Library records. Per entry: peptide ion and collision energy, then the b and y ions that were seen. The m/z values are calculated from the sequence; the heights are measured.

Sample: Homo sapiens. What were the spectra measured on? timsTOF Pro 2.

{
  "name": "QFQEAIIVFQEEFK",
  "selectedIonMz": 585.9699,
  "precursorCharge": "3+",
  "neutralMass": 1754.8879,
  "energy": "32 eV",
  "Mz": [276.134,294.181,404.193,423.224,463.735,533.235,552.266,604.273,680.325,717.357,814.422,827.393,830.441,926.462,929.509,1039.546,1152.630],
  "RelativeIntensity": [53,37,65,66,50,28,26,85,31,59,19,70,55,100,17,20,28],
  "annotation": ["b2","y2","b3","y3","y7++","b4","y4","b5","y5","b6","y13++","y6","b7","y7","b8","y8","y9"]
}

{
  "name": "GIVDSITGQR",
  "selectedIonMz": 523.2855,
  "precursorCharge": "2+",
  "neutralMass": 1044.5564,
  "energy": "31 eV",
  "Mz": [360.199,461.247,472.240,574.331,585.324,661.363,686.372,776.390,875.458],
  "RelativeIntensity": [45,100,49,50,44,37,32,83,28],
  "annotation": ["y3","y4","b5","y5","b6","y6","b7","y7","y8"]
}

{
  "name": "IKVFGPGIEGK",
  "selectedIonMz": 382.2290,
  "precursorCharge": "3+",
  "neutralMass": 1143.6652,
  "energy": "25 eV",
  "Mz": [242.186,329.182,402.716,503.282,545.345,600.335,657.357,699.419,804.425],
  "RelativeIntensity": [56,95,8,62,96,100,62,20,52],
  "annotation": ["b2","y7++","y8++","y5","b5","y6","y7","b7","y8"]
}

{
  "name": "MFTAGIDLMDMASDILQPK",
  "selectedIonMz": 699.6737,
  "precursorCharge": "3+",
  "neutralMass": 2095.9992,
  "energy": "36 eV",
  "Mz": [244.166,279.116,299.700,372.224,380.164,485.308,508.222,598.392,621.307,713.419,736.333,800.451,849.417,871.488,1095.485,1117.556],
  "RelativeIntensity": [100,53,6,54,78,70,36,23,31,71,23,39,6,38,36,39],
  "annotation": ["y2","b2","y5++","y3","b3","y4","b5","y5","b6","y6","b7","y7","b8","y8","b10","y10"]
}

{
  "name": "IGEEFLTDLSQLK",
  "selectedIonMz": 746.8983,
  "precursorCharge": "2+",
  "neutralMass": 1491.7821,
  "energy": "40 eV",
  "Mz": [260.197,300.155,388.255,429.198,475.287,576.266,588.372,689.350,703.398,790.398,804.446,905.425,917.530,1018.509,1064.599,1105.541,1193.641,1233.600,1322.684,1379.705],
  "RelativeIntensity": [14,25,17,14,14,61,48,23,38,13,100,13,45,6,81,2,24,10,8,10],
  "annotation": ["y2","b3","y3","b4","y4","b5","y5","b6","y6","b7","y7","b8","y8","b9","y9","b10","y10","b11","y11","y12"]
}